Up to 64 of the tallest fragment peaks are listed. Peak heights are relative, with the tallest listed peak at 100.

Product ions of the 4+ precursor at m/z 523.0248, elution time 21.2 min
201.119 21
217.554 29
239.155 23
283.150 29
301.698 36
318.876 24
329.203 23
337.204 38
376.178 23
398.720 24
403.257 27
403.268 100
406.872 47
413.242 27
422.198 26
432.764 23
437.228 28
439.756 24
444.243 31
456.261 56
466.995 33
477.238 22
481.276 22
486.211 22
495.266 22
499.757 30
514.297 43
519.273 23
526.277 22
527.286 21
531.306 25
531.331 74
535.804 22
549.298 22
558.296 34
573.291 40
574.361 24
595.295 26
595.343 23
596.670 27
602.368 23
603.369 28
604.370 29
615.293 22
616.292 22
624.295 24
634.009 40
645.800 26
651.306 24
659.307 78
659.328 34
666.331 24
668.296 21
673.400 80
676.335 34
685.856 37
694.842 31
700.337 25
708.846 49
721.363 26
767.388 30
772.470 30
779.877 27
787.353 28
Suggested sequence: GDEETVRKAMEAVAAQGKAK
Confidence: high
Other contenders: none close
Mods: none; Calculated monoisotopic mass: 2088.0634 Da; Mass error: +3.2 ppm; Share of listed intensity explained: 31%; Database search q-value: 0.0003; Source protein: Phosphoglycerate mutase 2 (Pgam2, O70250); Organism: Mus musculus; Stretches of unproven order: G1-E3, E4-R7, K8-A12, G17-K20
Annotation: 403.268 is y4, 673.400 is y7, 659.307 is b12 2+, 531.331 is y5, 708.846 is b13 2+, 514.297 is y5-NH3, 337.204 is y7 2+, 772.470 is y8, 787.353 is b7, 779.877 is b15 2+, 596.670 is y17 3+, 700.337 is b13-NH3 2+, 602.368 is y6

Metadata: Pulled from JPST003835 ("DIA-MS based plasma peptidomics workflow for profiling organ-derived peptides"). Organism(s): Mus musculus. Recorded for this sample: material: muscle; extract: endogenous peptide extract. The peptides were not produced by a protease digestion step. What were the spectra measured on? timsTOF HT.